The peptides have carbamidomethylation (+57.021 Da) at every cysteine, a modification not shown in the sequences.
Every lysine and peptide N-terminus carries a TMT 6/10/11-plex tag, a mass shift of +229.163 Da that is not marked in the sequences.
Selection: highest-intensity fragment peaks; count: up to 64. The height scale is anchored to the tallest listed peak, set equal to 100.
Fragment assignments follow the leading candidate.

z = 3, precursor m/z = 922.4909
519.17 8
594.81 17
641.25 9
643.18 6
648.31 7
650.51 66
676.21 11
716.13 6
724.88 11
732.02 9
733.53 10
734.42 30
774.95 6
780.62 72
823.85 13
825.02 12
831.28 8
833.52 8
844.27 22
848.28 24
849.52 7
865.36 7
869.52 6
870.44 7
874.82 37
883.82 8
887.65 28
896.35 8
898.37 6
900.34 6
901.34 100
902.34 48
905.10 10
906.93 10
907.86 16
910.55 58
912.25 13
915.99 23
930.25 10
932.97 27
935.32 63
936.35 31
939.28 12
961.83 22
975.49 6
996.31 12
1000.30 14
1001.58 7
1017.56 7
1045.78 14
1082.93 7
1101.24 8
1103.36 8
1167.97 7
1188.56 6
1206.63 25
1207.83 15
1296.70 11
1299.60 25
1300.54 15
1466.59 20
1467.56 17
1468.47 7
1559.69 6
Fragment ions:
  901.34 y9
  780.62 y15++
  650.51 y13++
  935.32 b7
  902.34 y9 13C
  936.35 b7 13C
  932.97 b16++
  1299.60 y13
  1206.63 b10
  848.28 b6
  915.99 y18++
  844.27 y8
  961.83 b17++
  1466.59 b12
  1467.56 b12 13C
  1300.54 y13 13C
  1207.83 b10 13C
  1000.30 y10
  823.85 y16++ or b14-H2O++
  724.88 b12-H2O++
  733.53 b12++
  906.93 y18-H2O++
  732.02 y14++
  1101.24 y11
  883.82 b15++
  519.17 y5
  1559.69 y15
  1188.56 b10-H2O
Candidate sequences:
#1 LASFSLSPSSPYPTTVGPVESSGLR (confidence 99%)
Mods: only the fixed ones | Formula: C121[13C]4H198N29[15N]O40 | Mass error: +0.8 ppm | Backbone bonds with an ion: 10 of 24 | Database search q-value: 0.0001 | From protein: Transmembrane protein 209 (Tmem209, Q8BRG8) | Protein positions: 192-216

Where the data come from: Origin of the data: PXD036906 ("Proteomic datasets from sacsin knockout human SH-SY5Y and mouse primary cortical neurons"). Sample from Mus musculus. Protease used: trypsin. Fragmentation used: CID. Fragments were measured at unit resolution, so match them within 0.5 m/z.